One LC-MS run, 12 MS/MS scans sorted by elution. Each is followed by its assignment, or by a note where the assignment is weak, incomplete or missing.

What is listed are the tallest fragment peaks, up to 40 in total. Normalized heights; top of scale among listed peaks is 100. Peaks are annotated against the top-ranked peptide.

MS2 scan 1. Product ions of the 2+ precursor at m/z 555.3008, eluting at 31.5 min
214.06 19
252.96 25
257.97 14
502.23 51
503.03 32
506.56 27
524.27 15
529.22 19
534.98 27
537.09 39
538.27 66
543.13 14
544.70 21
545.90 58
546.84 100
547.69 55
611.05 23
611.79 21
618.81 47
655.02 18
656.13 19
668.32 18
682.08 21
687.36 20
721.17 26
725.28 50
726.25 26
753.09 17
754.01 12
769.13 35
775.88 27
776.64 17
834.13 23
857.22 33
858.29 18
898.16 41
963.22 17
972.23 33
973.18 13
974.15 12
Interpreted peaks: 502.23 [y4+], 857.22 [y7+ +NLQ], 972.23 [y8+ +D], 252.96 [b2+ +HD], 721.17 [b6+], 834.13 [b7+ +L], 963.22 [b8+ +E], 257.97 [y2-H2O+], 545.90 [prec-H2O++], 858.29 [y7+ 13C], 973.18 [y8+ 13C]
Putative peptide: HDNLQLLEK (fair)

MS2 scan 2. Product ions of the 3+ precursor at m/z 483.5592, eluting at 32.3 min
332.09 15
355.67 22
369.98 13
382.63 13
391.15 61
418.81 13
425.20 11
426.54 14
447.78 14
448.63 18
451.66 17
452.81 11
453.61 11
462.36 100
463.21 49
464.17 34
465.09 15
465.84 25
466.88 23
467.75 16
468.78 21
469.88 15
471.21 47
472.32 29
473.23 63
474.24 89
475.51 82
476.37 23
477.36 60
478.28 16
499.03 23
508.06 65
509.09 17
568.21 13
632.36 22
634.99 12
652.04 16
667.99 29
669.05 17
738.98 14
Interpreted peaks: 508.06 [y4+], 667.99 [y5+ +C[Carbamidomethyl]], 369.98 [y6++ +A], 475.51 [y8++ +PN], 499.03 [b4+], 355.67 [b6++ +PN], 391.15 [b7++ +A], 471.21 [b8++ +C[Carbamidomethyl]], 477.36 [prec-H2O+++], 509.09 [y4+ 13C], 669.05 [y5+ 13C]
Putative peptide: VHFDPNAC[Carbamidomethyl]PYTK (fair)

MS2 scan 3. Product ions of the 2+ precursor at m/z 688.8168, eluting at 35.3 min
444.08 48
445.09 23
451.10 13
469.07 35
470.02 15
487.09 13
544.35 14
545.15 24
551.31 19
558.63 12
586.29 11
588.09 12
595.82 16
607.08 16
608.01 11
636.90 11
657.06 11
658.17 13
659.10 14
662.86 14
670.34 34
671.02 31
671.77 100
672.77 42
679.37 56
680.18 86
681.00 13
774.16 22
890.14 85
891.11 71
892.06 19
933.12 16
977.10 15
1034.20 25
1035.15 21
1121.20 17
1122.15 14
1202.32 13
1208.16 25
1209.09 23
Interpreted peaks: nothing assigned
Putative peptide: no peptide assigned

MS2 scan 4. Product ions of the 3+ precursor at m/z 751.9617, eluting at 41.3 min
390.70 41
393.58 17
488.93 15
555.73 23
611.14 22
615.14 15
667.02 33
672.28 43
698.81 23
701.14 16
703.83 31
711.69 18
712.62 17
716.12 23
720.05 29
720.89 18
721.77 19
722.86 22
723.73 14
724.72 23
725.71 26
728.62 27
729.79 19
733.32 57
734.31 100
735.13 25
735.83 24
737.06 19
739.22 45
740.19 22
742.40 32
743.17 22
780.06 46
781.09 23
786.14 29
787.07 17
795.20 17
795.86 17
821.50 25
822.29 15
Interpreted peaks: 780.06 [y8+], 390.70 [y8++], 672.28 [b15++], 781.09 [y8+ 13C]
Putative peptide: MYGGGAGAGMNM[Oxidation]GGDMPGGDYSGK (speculative) / MYGGGAGAGM[Oxidation]NMGGDMPGGDYSGK (speculative) / M[Oxidation]YGGGAGAGMNMGGDMPGGDYSGK (speculative) / MYGGGAGAGMNMGGDM[Oxidation]PGGDYSGK (speculative)

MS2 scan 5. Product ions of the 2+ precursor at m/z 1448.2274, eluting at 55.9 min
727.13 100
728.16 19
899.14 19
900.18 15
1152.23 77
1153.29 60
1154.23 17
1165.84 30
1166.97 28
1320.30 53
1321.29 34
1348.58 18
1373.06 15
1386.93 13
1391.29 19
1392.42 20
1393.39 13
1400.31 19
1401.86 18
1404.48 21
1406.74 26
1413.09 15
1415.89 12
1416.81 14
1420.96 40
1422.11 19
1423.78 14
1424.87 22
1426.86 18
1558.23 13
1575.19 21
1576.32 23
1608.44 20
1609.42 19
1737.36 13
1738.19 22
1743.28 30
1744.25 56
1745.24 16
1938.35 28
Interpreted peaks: 727.13 [y7+], 899.14 [y9+ +AT], 1152.23 [y12+ +PGV], 1320.30 [y14+ +PA], 1608.44 [y17+ +GC[Carbamidomethyl]A], 1737.36 [y18+ +E], 1391.29 [y15+ or y30++], 728.16 [y7+ 13C], 1153.29 [y12+ 13C], 1321.29 [y14+ 13C], 1609.42 [y17+ 13C]
Putative peptide: ISGVTAEGSGVTVEGC[Carbamidomethyl]APAPGVATPPLADSK (good)
Intensity explained: 41%; Bond coverage: 6 of 30

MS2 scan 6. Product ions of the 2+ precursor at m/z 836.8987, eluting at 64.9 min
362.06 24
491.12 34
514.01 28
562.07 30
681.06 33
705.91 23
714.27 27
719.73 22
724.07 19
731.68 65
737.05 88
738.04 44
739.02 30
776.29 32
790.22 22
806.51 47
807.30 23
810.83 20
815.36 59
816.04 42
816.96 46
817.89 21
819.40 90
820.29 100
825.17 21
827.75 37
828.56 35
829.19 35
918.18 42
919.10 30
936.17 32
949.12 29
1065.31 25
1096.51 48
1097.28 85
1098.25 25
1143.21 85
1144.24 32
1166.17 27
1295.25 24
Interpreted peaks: nothing assigned
Putative peptide: unassigned

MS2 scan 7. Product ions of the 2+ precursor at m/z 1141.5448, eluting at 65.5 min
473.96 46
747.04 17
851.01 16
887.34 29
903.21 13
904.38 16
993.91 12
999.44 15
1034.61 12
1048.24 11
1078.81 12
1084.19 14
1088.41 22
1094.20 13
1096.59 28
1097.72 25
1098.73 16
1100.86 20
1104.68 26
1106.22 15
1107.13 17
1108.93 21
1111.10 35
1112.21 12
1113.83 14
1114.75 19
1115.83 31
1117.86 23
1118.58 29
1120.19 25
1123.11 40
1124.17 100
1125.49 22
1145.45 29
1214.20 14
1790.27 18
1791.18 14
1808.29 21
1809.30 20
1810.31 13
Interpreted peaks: 473.96 [y4+], 747.04 [y7+ +SSV], 1118.58 [y11+]
Putative peptide: SVDASLIYDAESGNLSSVPDSR (tentative)

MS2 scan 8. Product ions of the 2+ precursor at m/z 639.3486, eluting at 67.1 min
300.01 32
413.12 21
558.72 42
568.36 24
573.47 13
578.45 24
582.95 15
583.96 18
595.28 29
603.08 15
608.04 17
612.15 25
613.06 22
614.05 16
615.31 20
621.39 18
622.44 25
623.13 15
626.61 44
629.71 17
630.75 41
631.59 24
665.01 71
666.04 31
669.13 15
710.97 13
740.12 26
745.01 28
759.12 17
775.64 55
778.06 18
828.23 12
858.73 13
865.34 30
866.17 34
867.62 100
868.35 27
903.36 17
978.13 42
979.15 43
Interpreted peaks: 608.04 [y5+], 665.01 [y6+ +G], 778.06 [y7+ +L], 865.34 [y8+ +S], 978.13 [y9+ +L], 582.95 [y10++ +W], 300.01 [b2+ +IW], 413.12 [b3+ +L], 595.28 [b5-H2O+], 666.04 [y6+ 13C]
Putative peptide: IWLSLGGFQEK (good)
Intensity explained: 28%; Bond coverage: 6 of 10

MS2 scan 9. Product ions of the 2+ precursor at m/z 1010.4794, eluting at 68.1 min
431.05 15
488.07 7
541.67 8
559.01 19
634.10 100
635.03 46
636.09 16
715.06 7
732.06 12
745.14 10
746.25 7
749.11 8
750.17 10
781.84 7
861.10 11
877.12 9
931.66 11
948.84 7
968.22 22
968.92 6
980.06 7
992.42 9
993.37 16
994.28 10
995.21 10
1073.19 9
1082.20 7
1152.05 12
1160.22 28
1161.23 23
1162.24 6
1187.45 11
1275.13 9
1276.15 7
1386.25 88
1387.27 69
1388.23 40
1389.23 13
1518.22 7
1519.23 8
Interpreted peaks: 634.10 [y5+], 749.11 [y6+ +D], 877.12 [y7+ +K], 1073.19 [y9+ +PV], 1160.22 [y10+ +S], 1275.13 [y11+ +D], 861.10 [y15++], 431.05 [b4+], 559.01 [b6+ +AG], 745.14 [b7+ +W], 1386.25 [b13+], 732.06 [y6-NH3+], 635.03 [y5+ 13C], 1161.23 [y10+ 13C], 1276.15 [y11+ 13C], 1387.27 [b13+ 13C]
Putative peptide: [Acetyl]-GSLMAGWDSPVKDPNFEK (firm)
Intensity explained: 64%; Bond coverage: 9 of 17

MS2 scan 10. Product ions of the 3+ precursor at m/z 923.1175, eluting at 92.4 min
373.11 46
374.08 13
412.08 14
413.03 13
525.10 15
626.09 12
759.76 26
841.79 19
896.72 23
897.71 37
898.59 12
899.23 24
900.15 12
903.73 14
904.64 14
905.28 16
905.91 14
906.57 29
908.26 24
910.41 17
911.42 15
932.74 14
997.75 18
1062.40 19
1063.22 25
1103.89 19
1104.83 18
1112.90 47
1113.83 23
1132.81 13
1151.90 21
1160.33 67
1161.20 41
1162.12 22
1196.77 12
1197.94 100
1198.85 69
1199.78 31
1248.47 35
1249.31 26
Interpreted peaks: 373.11 [y3+ +TPR], 759.76 [b14++], 841.79 [b15++ +Y], 897.71 [b16++ +L], 1062.40 [b19++ +SEL], 1112.90 [b20++ +T], 1197.94 [b22++ +LG], 1248.47 [b23++ +T], 374.08 [y3+ 13C]
Putative peptide: IPSLDEDYGQEAAEYLSELTLGTPR (tentative)

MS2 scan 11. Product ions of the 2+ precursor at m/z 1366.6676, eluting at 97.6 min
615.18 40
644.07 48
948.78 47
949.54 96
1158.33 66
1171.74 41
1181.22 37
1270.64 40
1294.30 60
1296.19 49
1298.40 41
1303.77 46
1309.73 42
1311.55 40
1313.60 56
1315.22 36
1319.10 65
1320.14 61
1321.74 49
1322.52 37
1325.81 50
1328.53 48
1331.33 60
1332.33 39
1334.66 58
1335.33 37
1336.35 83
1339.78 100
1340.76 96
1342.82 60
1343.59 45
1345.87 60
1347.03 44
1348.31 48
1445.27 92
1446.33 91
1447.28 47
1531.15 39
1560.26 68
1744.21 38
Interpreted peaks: 644.07 [y6+], 1181.22 [y11+], 1294.30 [y12+ +L], 948.78 [y18++]
Putative peptide: [Acetyl]-SFAEQAC[Carbamidomethyl]AYAALILHDDGIPITGEK (tentative)

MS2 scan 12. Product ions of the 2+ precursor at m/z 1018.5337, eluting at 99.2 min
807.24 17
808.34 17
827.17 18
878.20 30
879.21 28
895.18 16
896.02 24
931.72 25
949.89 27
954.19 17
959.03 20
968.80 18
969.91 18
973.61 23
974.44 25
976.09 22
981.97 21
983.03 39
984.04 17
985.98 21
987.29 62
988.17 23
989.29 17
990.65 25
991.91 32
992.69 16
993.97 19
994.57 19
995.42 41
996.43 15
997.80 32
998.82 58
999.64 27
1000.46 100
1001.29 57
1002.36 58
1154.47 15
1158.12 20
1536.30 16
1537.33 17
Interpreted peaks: 807.24 [y7+], 878.20 [y8+ +A], 968.80 [y18++], 827.17 [b8-H2O+], 974.44 [b9+ or y9-NH3+]
Putative peptide: VFGPVSEEEAIATVLEAFK (good)
Intensity explained: 10%; Bond coverage: 3 of 18

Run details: Untargeted LC-MS runs of samples labelled Opuntia (prickly pear cactus), in two groups coded E and EndoR that were acquired on different occasions. Digestion of the proteins employed trypsin. The experiment used CID for fragmentation. Fragment tolerance: 0.5 m/z.